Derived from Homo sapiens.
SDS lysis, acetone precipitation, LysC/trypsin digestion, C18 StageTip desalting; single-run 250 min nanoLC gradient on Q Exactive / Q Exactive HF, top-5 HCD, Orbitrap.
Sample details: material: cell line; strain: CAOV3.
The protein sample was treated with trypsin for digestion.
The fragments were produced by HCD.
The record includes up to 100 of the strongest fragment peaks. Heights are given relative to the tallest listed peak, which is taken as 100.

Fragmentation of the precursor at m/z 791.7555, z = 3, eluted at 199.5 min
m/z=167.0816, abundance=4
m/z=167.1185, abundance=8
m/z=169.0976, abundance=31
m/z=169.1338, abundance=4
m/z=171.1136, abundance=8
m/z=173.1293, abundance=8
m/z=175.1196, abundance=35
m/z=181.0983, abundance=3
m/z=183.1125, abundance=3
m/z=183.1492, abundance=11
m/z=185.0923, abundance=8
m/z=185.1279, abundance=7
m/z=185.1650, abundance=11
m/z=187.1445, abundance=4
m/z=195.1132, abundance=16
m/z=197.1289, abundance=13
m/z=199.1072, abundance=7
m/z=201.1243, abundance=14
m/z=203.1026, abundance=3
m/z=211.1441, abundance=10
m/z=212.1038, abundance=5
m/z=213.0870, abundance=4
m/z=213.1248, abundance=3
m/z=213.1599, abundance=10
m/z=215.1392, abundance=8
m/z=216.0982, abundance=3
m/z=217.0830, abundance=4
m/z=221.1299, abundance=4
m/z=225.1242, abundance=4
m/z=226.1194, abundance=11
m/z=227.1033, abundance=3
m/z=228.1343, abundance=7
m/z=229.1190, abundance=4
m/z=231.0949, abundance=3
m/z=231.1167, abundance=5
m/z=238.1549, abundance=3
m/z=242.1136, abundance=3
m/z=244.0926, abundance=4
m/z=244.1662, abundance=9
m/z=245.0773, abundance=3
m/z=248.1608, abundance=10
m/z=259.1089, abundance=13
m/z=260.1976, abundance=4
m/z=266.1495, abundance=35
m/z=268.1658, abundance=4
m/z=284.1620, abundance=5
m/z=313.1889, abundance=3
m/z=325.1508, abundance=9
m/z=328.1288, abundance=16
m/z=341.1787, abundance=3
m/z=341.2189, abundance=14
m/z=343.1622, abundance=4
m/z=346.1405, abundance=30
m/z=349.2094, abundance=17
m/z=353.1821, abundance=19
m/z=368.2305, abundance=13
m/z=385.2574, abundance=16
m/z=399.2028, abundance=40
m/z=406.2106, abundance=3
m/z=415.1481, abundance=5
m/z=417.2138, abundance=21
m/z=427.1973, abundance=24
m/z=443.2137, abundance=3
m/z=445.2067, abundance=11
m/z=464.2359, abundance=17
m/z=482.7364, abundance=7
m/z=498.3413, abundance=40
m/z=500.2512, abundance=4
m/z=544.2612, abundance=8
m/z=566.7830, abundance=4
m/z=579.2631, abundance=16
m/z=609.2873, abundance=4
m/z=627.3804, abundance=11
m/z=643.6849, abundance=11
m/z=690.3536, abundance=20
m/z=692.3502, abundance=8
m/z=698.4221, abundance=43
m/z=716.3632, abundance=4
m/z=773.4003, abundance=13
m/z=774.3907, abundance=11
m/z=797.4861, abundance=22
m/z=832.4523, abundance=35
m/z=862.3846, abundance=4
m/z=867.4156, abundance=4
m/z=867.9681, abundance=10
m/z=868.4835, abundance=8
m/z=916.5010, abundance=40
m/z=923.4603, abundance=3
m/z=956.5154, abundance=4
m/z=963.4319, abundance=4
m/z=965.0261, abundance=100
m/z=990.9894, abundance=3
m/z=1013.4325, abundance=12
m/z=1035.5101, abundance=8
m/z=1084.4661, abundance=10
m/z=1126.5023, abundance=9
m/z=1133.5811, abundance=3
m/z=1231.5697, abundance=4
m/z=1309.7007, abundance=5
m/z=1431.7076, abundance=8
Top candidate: (pyro)-QFSVPPAPTRPSC(cam)PAVAEIPLR
P(correct): 0.99
Mods: cyclisation to pyroglutamate on the N-terminus and carbamidomethylation on C13 | Theoretical neutral mass: 2372.2311 Da | Precursor error: +5.7 ppm | Intensity explained: 58% | Stretches of unproven order: Q1-F2, P8-R10, P11-A15, P20-L21
Assignments: [(965.0261, "y18++"), (698.4221, "y6+"), (916.5010, "y17++"), (498.3413, "y4+"), (266.1495, "internal PPA"), (175.1196, "y1+"), (832.4523, "y15++"), (169.0976, "internal PA"), (346.1405, "b3+"), (427.1973, "b4-H2O+"), (797.4861, "y7+"), (417.2138, "a4+"), (195.1132, "internal PP"), (328.1288, "b3-H2O+"), (385.2574, "y3+"), (259.1089, "b2+"), (197.1289, "internal VP"), (368.2305, "y3-NH3+"), (627.3804, "y5+"), (445.2067, "b4+"), (183.1492, "internal IP-CO"), (867.9681, "y16++"), (211.1441, "internal IP"), (185.0923, "internal PS"), (171.1136, "internal AV"), (167.1185, "internal PP-CO"), (692.3502, "b7-H2O+"), (199.1072, "internal PT"), (284.1620, "internal SVP"), (231.1167, "a2+"), (1309.7007, "y12+"), (268.1658, "internal PAV"), (169.1338, "internal VP-CO"), (167.0816, "internal PS-H2O"), (956.5154, "y18-NH3++"), (181.0983, "internal PT-H2O")]